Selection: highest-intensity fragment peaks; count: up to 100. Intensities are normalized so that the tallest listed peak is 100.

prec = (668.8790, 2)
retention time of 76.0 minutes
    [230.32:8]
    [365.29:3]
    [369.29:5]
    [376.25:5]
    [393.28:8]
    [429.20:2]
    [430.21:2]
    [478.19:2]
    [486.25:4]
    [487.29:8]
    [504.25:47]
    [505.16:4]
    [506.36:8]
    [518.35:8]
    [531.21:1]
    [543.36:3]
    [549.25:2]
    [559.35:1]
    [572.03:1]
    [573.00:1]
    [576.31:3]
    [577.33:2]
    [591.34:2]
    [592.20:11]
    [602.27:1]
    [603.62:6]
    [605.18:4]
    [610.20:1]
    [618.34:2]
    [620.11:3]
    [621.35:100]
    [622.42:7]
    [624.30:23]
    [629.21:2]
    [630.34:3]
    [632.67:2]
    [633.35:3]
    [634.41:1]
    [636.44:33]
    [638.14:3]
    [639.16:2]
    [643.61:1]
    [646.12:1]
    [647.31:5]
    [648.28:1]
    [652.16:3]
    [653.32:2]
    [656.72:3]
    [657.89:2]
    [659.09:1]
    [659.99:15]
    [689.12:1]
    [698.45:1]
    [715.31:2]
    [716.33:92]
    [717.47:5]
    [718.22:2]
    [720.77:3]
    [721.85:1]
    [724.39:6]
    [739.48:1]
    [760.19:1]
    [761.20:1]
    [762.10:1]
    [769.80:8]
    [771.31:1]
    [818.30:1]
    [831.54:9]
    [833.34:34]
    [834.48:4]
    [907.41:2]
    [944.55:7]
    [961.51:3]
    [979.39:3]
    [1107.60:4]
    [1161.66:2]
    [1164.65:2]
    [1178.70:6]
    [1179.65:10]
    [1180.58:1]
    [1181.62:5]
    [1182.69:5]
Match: [TMT6plex]-YLDPDQK[TMT6plex]
Posterior probability: 99%
Mods: a TMT 6/10/11-plex tag on the N-terminus and a TMT 6/10/11-plex tag on K7
Theoretical neutral mass: 1335.7440 Da
Error: -0.4 ppm
Cleavages seen: 5 of 6
Species: Paratrimastix pyriformis
Stretches of unproven order: P4-D5
Identified fragments: y1 = 376.25; y2 = 504.25; y4 = 716.33; y5 = 831.54; b1 = 393.28; b2 = 506.36; b3 = 621.35; b5 = 833.34; b6 = 961.51; y2-H2O = 486.25; y2-NH3 = 487.29; a1 = 365.29; parent-H2O²⁺ = 659.99; y2 isotope = 505.16; b3 isotope = 622.42; y4 isotope = 717.47; b5 isotope = 834.48

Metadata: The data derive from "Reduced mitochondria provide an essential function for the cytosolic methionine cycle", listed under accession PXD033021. The sample under study is from Paratrimastix pyriformis. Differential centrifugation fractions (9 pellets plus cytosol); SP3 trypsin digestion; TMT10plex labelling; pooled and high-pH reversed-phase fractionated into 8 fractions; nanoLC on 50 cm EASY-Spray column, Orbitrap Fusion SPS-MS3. Digested with trypsin. Instrument and fragmentation method: Orbitrap Fusion, CID. MS2 resolution: low (0.5 m/z tolerance).